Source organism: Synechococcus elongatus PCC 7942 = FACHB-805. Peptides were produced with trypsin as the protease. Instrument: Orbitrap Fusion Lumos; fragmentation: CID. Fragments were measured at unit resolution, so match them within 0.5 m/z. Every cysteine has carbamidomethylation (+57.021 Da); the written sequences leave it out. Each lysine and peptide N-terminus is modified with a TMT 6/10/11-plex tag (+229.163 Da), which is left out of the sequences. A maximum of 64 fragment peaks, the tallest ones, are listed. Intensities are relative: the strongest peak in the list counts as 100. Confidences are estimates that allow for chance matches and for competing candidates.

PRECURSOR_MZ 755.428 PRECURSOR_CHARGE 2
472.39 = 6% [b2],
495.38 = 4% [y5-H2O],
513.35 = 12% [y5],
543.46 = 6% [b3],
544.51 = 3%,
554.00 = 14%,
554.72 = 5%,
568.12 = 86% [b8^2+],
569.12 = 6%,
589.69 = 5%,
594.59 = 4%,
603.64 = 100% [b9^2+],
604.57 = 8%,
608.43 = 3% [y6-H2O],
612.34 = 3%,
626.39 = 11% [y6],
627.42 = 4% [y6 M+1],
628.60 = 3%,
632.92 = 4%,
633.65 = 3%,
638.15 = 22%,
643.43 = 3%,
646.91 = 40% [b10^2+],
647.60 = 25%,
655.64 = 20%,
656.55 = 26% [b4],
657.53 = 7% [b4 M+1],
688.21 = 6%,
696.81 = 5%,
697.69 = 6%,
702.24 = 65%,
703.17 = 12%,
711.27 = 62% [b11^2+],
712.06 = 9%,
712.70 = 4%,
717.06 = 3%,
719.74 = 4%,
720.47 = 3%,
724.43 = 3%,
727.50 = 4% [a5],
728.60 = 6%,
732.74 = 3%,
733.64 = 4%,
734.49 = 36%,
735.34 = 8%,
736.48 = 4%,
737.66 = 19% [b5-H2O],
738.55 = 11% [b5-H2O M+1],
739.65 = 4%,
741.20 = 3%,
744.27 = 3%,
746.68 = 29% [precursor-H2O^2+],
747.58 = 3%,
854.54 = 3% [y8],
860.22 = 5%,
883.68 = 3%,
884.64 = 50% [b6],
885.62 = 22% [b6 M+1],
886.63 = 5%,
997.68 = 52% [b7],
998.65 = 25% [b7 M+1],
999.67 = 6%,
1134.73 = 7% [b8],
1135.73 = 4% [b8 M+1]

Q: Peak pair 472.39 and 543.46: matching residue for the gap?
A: The gap amounts to 71.07; the matching residue is alanine (A) at residue mass 71.04.

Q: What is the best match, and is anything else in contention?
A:
1) LEALVELHASQA | near certain, 99%